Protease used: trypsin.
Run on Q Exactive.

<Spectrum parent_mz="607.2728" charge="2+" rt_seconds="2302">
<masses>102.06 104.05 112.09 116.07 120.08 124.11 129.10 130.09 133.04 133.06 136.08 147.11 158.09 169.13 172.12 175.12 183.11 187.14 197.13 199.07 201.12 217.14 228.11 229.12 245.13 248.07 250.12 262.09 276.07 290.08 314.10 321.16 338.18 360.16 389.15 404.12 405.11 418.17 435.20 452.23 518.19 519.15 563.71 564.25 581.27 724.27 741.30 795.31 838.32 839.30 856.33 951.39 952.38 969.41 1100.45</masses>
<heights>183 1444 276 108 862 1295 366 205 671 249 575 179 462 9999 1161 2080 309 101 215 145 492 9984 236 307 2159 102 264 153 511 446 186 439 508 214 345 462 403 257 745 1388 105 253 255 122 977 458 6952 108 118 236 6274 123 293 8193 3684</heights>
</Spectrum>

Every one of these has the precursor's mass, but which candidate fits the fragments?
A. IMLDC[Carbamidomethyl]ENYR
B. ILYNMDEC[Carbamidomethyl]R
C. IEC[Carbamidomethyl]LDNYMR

IMLDC[Carbamidomethyl]ENYR, choice A. In terms of matched b and y ions, the counts are 9 for A, 2 for B and 2 for C.

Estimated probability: 99%
Fragment matches: 102.06 is immonium E; 104.05 is immonium M; 112.09 is immonium R-17; 133.04 is immonium C(cam); 136.08 is immonium Y; 158.09 is y1-17; 175.12 is y1; 201.12 is internal LD-28; 217.14 is a2; 229.12 is internal LD; 245.13 is b2; 248.07 is internal DC[Carbamidomethyl]-28; 262.09 is internal C[Carbamidomethyl]E-28; 276.07 is internal DC[Carbamidomethyl]; 290.08 is internal C[Carbamidomethyl]E; 321.16 is y2-17; 338.18 is y2; 360.16 is internal MLD; 389.15 is internal LDC[Carbamidomethyl]; 404.12 is internal C[Carbamidomethyl]EN; 405.11 is internal DC[Carbamidomethyl]E; 435.20 is y3-17; 452.23 is y3; 518.19 is internal LDC[Carbamidomethyl]E; 519.15 is internal DC[Carbamidomethyl]EN; 564.25 is y4-17; 581.27 is y4; 724.27 is y5-17; 741.30 is y5; 838.32 is y6-18; 839.30 is y6-17; 856.33 is y6; 952.38 is y7-17; 969.41 is y7; 1100.45 is y8